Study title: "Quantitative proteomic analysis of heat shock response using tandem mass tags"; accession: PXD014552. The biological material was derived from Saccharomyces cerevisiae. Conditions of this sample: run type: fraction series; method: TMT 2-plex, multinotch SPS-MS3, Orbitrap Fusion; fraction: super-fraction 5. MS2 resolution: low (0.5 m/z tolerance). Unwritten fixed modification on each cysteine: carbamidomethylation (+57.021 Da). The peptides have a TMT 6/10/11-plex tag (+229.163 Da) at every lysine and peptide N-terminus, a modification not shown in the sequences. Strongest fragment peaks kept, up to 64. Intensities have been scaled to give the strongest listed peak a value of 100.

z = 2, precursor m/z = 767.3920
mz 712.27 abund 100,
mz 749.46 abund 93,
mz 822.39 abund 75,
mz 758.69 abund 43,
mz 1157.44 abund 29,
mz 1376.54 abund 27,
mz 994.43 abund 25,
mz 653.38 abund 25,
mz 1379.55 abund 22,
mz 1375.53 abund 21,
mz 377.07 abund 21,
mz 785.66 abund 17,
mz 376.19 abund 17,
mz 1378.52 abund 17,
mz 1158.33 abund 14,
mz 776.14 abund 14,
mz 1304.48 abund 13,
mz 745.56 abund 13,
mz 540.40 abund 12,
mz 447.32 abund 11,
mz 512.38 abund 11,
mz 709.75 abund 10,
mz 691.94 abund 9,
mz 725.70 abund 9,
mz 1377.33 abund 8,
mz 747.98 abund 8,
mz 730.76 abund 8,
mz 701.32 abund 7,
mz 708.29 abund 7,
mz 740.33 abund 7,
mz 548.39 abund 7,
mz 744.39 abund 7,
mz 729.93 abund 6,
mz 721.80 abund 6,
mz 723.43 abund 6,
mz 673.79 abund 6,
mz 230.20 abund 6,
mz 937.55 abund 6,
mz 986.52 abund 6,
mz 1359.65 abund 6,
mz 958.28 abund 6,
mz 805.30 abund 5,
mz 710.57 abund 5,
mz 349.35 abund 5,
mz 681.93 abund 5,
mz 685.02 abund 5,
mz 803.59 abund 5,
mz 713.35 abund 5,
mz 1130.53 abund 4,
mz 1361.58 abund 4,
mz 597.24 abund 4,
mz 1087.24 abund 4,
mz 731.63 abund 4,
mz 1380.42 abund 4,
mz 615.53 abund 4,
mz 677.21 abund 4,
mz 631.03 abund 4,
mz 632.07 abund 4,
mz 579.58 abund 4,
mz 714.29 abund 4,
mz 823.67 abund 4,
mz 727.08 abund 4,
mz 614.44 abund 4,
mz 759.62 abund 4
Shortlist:
  FYGDNCTAK (prob. 99%)
Molecular formula: C62[13C]8H106N14[15N]2O20S | Calculated monoisotopic mass: 1532.7699 Da | Precursor error: -0.3 ppm | Cleavages seen: 8 of 8 | Source protein: LAS seventeen-binding protein 3 (LSB3, P43603) | Residues: 183-191 | Observed mass: 1532.769 Da | Residues the ladder does not order: none
Annotated peaks: 376.19 (y1), 377.07 (b1), 447.32 (y2), 512.38 (a2), 540.40 (b2), 548.39 (y3), 597.24 (b3), 708.29 (y4), 712.27 (b4), 713.35 (b4 isotope), 758.69 (prec-H2O++), 805.30 (y5-NH3), 822.39 (y5), 994.43 (y7), 1130.53 (a8), 1157.44 (y8), 1158.33 (y8 isotope)